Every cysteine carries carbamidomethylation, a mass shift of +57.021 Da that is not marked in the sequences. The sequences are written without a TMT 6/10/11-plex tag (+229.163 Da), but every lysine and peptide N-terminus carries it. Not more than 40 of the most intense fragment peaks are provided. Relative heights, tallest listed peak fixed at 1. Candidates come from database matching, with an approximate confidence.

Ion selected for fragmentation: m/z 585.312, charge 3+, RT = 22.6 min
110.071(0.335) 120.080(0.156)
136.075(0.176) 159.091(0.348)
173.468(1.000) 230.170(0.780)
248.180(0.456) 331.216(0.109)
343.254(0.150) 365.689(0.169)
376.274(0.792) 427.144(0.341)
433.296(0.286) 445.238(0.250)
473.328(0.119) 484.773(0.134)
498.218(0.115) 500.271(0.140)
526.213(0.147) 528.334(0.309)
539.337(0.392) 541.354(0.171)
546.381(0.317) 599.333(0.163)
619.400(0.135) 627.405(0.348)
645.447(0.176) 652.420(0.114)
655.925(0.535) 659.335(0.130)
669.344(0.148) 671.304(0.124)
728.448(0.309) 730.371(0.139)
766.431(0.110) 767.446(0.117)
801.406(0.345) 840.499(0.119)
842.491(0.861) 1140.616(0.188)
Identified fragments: 376.274 y1 | 230.170 cleaved tag | 539.337 y2 | 159.091 Imm-W | 801.406 b5 | 110.071 Imm-H | 136.075 Imm-Y | 365.689 b4++ | 730.371 b4 | 659.335 b3 | 767.446 y4 | 652.420 y3
Match: HYEAAWDLYK
Assignment confidence: 99%
Bond coverage: 7 of 9 | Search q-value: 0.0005 | Protein match: Putative heat shock protein (CTHT_0055270, G0SBY8) | Residues: 279-288 | Species: Chaetomium thermophilum

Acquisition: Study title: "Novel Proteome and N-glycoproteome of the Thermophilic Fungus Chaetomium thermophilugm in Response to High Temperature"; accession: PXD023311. The sample originates from Thermochaetoides thermophila. Conditions of this sample: strain: CGMCC 3.17990; material: mycelium; medium: CCM medium; time: 3 days growth; temperature: 30, 50 and 55 °C mixed in one TMT set; fraction: 2. Proteolysis: trypsin. Fragmentation was carried out by HCD, with Q Exactive Plus as the instrument.